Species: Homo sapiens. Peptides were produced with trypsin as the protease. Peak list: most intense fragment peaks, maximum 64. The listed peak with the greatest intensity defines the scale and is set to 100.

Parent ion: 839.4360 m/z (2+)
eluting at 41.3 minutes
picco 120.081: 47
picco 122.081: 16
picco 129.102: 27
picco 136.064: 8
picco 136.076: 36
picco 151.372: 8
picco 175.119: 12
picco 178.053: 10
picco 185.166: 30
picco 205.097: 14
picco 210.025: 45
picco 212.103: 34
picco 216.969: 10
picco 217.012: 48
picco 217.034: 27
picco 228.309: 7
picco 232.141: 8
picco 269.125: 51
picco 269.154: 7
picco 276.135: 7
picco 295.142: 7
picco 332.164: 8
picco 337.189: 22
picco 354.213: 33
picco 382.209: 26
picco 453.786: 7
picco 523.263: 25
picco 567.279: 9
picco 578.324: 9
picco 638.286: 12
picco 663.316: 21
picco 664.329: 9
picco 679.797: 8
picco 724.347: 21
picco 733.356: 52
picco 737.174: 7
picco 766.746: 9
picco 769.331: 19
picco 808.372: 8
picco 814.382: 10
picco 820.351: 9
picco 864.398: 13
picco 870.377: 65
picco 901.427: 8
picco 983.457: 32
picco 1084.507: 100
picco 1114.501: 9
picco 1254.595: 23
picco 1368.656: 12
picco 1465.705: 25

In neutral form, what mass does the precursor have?
By the relation M = (m/z − 1.00728) × 2, M is 1676.857 Da.

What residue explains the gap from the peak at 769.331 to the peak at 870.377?
That is a gap of 101.046, so it matches threonine (T) (residue mass 101.048).

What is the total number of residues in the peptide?
The peptide has 15 residues.

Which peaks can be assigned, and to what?
136.076 immonium Y, 175.119 y1, 185.166 a2, 212.103 internal PN, 232.141 y2, 269.125 internal PNG, 382.209 internal PNGI, 523.263 y4, 638.286 y5, 724.347 y13-H2O 2+, 733.356 y13 2+, 769.331 y6, 870.377 y7, 983.457 y8, 1084.507 y9, 1254.595 y11, 1368.656 y12, 1465.705 y13

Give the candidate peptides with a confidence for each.
IVPNGITLTMDYQGR, 99%

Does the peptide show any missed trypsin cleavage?
No site was missed.

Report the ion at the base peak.
m/z 1084.507, ion y9, the last 9 residues (TLTMDYQGR), charge 1+.